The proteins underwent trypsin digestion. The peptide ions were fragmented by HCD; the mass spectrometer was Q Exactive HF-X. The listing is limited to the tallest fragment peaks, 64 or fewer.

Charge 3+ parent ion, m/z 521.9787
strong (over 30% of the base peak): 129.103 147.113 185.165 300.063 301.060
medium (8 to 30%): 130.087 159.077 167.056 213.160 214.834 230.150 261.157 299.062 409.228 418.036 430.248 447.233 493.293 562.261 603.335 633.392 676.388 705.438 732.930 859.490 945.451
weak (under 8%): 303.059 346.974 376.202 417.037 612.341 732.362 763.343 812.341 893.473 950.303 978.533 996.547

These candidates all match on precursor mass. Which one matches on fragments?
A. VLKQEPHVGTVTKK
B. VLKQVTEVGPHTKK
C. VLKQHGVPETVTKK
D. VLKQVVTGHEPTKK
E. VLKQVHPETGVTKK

E

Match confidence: near certain
Ion assignments:
147.11  y1
633.39  y6
859.49  y8
430.25  y8²⁺
996.55  y9
612.34  y11²⁺
676.39  y12²⁺
732.93  y13²⁺
213.16  b2
705.44  b6
129.10  y1-H2O
130.09  y1-NH3
978.53  y9-H2O
603.34  y11-H2O²⁺
185.17  a2